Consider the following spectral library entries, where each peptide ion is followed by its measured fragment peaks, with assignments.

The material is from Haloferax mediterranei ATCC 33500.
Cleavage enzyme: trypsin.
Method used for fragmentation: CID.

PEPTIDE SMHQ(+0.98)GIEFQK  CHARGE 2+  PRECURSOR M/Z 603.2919
1059.4583; 89 "b9"
987.4911; 157 "y8"
850.4299; 323 "y7"
786.3281; 92
784.3206; 125 "b7"
727.7869; 141
726.8063; 264
726.3396; 95
722.3977; 136
721.3851; 210 "y6"
655.2921; 85 "b6"
645.2549; 83
644.7702; 89
594.7653; 102 "parent-NH3++"
594.2748; 109 "parent-H2O++"
585.7653; 116
585.1840; 92
576.7544; 76
567.7823; 110
562.2499; 81
559.7664; 150 "y9++"
559.2308; 82
558.2663; 121
556.1424; 77
551.2743; 79 "y4"
551.2261; 75
542.1946; 87 "b5"
533.1894; 87
531.0229; 143
507.7694; 137
495.1358; 81
494.2495; 999 "y8++"
485.1796; 117 "b4"
476.7291; 137
461.2105; 103
427.1295; 144
422.2425; 197 "y3"
356.1391; 347 "b3"
338.1204; 161
289.1614; 120
288.0999; 80
286.5803; 119
280.1364; 140
267.1143; 110
258.1429; 173 "y2-NH3"
251.1071; 139
240.1276; 74
223.1062; 376
191.0840; 136 "a2"
171.1116; 187 "internal GI"
159.1153; 135
147.1121; 546 "y1"
143.1146; 213
143.0801; 250
129.1022; 284 "y1-H2O"
116.0686; 173
110.0726; 160 "H immonium"
101.0705; 217 "Q immonium"
97.0273; 95
86.0955; 99 "L/I immonium"
84.0798; 386 "K-NH3 immonium"
84.0423; 93
72.0798; 412
56.0492; 86
ID confidence: highly likely, 90%